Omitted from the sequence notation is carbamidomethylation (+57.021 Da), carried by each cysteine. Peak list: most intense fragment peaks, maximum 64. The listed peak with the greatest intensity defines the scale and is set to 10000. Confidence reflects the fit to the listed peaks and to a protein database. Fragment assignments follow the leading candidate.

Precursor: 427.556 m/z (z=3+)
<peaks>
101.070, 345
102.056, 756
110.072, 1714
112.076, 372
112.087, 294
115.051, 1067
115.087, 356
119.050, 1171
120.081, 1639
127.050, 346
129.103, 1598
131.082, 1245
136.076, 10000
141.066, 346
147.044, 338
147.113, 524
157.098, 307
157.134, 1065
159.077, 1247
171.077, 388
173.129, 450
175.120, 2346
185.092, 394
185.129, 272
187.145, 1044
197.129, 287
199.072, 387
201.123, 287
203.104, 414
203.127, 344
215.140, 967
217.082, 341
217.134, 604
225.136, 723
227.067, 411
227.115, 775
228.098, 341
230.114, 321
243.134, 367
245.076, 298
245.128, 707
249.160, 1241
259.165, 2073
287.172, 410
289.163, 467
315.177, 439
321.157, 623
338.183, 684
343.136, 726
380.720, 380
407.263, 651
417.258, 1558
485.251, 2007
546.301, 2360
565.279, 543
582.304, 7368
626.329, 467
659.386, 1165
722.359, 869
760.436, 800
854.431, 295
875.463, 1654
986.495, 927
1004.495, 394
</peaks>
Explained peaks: 136.076 -> imm(Y), 546.301 -> y4, 175.120 -> y1, 875.463 -> y7, 417.258 -> y3, 249.160 -> a2, 659.386 -> y5, 986.495 -> y8-H2O, 760.436 -> y6, 102.056 -> imm(E), 289.163 -> y2, 1004.495 -> y8, 380.720 -> y6²⁺, 112.087 -> imm(R-NH3)
Rank 1: YLEDTLEKNR
Estimated confidence: firm, 99%
Modifications: none | Molecular formula: C55H89N15O20 | Share of listed intensity explained: 37% | Backbone bonds with an ion: 8 of 9 | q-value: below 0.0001 | Protein: Cytidylate kinase (cmk, A0AA87NSD3) | Residues: 413-422 | Neutral mass: 1279.646 Da | Order not fixed by the main ion series: Y1-L2

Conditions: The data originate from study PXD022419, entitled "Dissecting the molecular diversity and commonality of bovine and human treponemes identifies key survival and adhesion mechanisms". Sample conditions: material: cell pellet. The peptides come from proteins digested with trypsin. Run on Q Exactive.